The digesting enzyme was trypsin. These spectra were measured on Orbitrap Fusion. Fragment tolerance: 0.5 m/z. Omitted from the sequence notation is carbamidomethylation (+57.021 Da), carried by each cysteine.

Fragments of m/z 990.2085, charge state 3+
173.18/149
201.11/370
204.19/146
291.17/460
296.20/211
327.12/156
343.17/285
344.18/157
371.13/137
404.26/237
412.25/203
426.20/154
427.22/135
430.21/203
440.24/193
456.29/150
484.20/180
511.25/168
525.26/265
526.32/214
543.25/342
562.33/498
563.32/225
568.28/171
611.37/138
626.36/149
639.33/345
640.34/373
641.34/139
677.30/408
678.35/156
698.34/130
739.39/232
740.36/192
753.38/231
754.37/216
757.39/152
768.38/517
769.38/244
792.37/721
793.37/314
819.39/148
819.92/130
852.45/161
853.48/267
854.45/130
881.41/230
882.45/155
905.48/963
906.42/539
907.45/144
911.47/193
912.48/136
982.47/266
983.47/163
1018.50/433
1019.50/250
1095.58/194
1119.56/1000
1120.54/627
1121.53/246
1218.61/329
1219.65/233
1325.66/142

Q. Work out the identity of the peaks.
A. 204.19 -> y2 +GK | 291.17 -> y3 +S | 404.26 -> y4 +I | 562.33 -> y6 +GT | 677.30 -> y7 +D | 792.37 -> y8 +D | 905.48 -> y9 +I | 1018.50 -> y10 +I | 1119.56 -> y11 +T | 1218.61 -> y12 +V | 201.11 -> b2 +IS | 543.25 -> b5 +IND | 757.39 -> b7 +IT | 1095.58 -> b10 +LKP | 819.39 -> b15^2+ | 296.20 -> b3-H2O | 525.26 -> b5-H2O | 639.33 -> b6-NH3 | 739.39 -> b7-H2O | 852.45 -> b8-H2O | 853.48 -> b8-NH3 | 173.18 -> a2 | 563.32 -> y6 13C | 678.35 -> y7 13C | 793.37 -> y8 13C | 854.45 -> b8-NH3 13C | 906.42 -> y9 13C | 1019.50 -> y10 13C | 1120.54 -> y11 13C | 1219.65 -> y12 13C

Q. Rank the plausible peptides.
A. ISINDITLKPDNLAELVTIIDDGTISGK, probability 0.99

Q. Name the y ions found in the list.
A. y2, y3, y4, y6, y7, y8, y9, y10, y11 and y12.

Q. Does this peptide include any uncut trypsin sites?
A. None were missed.

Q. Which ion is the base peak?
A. The signal at m/z 1119.56 corresponds to y11, namely the last 11 residues (TIIDDGTISGK), charge 1+.

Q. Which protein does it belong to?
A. Aspartyl/glutamyl-tRNA(Asn/Gln) amidotransferase subunit B (gatB, Q10XY9), residues 377 to 404.